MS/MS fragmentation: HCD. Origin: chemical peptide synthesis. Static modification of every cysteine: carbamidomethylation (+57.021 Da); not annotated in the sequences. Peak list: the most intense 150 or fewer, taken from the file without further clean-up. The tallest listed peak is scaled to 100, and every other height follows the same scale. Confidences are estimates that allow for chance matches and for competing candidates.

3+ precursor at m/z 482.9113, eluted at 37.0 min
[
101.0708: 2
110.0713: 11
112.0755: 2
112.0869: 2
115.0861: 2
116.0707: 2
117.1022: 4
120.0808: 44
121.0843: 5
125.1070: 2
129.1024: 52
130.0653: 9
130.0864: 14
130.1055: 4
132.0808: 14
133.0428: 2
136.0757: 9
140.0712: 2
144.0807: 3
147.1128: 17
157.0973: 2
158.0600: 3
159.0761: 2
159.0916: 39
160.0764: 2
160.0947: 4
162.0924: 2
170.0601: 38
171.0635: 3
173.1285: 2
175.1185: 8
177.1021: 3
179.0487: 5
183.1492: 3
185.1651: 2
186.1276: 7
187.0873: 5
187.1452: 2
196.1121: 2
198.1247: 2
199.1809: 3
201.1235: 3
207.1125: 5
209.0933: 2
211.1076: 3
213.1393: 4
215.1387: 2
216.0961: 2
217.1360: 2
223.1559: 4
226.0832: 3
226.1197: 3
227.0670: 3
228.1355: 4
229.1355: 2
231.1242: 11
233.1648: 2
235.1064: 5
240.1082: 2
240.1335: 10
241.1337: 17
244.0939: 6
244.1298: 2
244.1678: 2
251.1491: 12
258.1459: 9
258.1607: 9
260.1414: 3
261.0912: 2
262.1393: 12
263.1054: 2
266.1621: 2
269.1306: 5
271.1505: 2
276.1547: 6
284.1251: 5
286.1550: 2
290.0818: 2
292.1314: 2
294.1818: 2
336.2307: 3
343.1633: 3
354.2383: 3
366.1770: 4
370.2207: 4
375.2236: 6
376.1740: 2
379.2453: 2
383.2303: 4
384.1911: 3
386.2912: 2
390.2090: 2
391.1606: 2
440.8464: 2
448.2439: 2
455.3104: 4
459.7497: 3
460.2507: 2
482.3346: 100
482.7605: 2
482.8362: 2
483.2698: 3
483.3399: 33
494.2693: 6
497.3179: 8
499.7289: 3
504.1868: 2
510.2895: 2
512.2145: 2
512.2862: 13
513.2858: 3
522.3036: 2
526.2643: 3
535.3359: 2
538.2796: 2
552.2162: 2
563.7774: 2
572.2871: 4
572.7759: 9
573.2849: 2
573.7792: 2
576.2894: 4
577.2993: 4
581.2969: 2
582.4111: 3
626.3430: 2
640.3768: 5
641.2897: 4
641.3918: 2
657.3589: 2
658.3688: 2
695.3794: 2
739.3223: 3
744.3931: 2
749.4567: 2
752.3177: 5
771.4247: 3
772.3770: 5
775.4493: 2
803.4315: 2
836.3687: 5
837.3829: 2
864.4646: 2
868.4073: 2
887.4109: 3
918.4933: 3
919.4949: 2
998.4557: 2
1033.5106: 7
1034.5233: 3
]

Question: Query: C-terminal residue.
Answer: Lysine (K)

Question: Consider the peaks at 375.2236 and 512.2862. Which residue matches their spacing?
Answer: The separation is 137.0626, consistent with histidine (H) at residue mass 137.0589.

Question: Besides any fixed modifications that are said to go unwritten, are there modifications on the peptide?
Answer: No reportable modification.

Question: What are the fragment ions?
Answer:
mz,ion
147.11,y1 +K
262.14,y2 +D
375.22,y3 +L
512.29,y4 +H
640.38,y5 +K
771.42,y6 +M
918.49,y7 +F
459.75,y7^2
1033.51,y8 +D
581.30,y9^2 +Q
286.16,b2 +WV
129.10,y1-H2O
130.09,y1-NH3
244.13,y2-H2O
494.27,y4-H2O
572.29,y9-H2O^2
572.78,y9-NH3^2
512.21,b4-NH3
258.16,a2
343.16,internal VQD
366.18,internal HLD
379.25,internal KHL
391.16,internal QDF
510.29,internal MKHL
101.07,Imm-Q
110.07,Imm-H
120.08,Imm-F
159.09,Imm-W
121.08,Imm-F M+1
130.11,y1-H2O M+1
160.09,Imm-W M+1
460.25,y7^2 M+1
513.29,y4 M+1
919.49,y7 M+1

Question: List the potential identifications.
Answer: WVQDFMKHLDK (99%)

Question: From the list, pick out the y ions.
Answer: y1, y2, y3, y4, y5, y6, y7, y8 and y9.